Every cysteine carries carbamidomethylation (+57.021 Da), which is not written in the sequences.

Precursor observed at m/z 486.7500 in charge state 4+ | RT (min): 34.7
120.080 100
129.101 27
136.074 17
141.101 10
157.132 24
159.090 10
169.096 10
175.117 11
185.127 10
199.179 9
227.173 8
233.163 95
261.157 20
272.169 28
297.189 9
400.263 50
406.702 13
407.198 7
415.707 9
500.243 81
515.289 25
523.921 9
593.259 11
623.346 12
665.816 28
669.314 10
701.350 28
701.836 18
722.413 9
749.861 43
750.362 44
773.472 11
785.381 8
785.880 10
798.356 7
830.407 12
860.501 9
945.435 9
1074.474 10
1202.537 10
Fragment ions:
y1 +R: 175.117
y2 +P: 272.169
y3 +K: 400.263
y4 +D: 515.289
y6 +EW: 830.407
y6²⁺: 415.707
y7 +D: 945.435
y8 +E: 1074.474
y9 +Q: 1202.537
y10²⁺ +K: 665.816
y12²⁺ +PA: 749.861
y12³⁺: 500.243
y13²⁺ +A: 785.381
y13³⁺: 523.921
b2 +FI: 261.157
y6-H2O²⁺: 406.702
y6-NH3²⁺: 407.198
y9-NH3²⁺: 593.259
a2: 233.163
internal AP-CO: 141.101
internal LA-CO: 157.132
internal AP: 169.096
internal LA: 185.127
internal IL-CO: 199.179
internal IL: 227.173
internal PAK: 297.189
internal PAKQED: 669.314
Imm-F: 120.080
Imm-W: 159.090
y12²⁺ iso1: 750.362
y13²⁺ iso1: 785.880
Best hit: FILAPAKQEDEWDKPR via the M+1 peak
Confidence: 0.90
PTMs: none
Chemical formula: C89H135N23O26
Monoisotopic mass: 1941.9949 Da
Protein match: Prolyl 4-hydroxylase subunit alpha-1 (P4HA1, P13674)
Organism: Homo sapiens
Neutral mass: 1942.971 Da (M+1 peak)
Residues the ladder does not order: F1-I2, P5-A6, E11-W12

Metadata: The sample comes from Homo sapiens. Proteolytic enzyme: trypsin. Fragmentation type: HCD.